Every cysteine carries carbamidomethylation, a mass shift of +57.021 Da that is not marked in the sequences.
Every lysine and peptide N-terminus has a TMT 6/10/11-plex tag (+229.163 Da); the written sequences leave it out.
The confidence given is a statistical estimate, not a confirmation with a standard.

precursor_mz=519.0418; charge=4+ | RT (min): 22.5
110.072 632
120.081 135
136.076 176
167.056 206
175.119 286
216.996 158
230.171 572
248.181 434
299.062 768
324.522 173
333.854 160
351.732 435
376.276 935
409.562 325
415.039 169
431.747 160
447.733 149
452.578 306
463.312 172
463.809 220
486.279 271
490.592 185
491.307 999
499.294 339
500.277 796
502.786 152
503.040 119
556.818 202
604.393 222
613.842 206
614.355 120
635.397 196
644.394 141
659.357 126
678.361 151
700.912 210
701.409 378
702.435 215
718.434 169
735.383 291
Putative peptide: KN[Deamidated]CHLNENIDK [0.99]
Mods: deamidation on N2
Molecular formula: C80[13C]12H152N21[15N]3O27S
Monoisotopic mass: 2072.1293 Da
Error: +4.2 ppm
Intensity explained: 59%
Cleavages seen: 9 of 10
From protein: Isopentenyl-diphosphate Delta-isomerase 1 (Idi1, O35760)
Organism: Rattus norvegicus
Observed mass: 2072.138 Da
Order not shown by the fragments: K1-N2
Matched peaks: 491.307 (y2), 376.276 (y1), 500.277 (b4^2), 110.072 (imm. H), 230.171 (whole tag), 351.732 (b2^2), 701.409 (y4-NH3), 409.562 (b6^3), 452.578 (b7^3), 735.383 (b8^2), 604.393 (y3), 613.842 (b6^2), 556.818 (b5^2), 490.592 (b8^3), 718.434 (y4), 431.747 (b3^2), 333.854 (b4^3), 678.361 (b7^2)

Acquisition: Species of origin: Rattus norvegicus. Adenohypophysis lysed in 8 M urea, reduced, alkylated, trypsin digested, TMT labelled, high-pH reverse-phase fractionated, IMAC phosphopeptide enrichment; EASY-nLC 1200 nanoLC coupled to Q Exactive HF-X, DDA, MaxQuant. Experimental condition: material: adenohypophysis; multiplexed conditions: negative control and GnRH (gonadorelin) treated. The digesting enzyme was trypsin. Precursor fragmentation: HCD.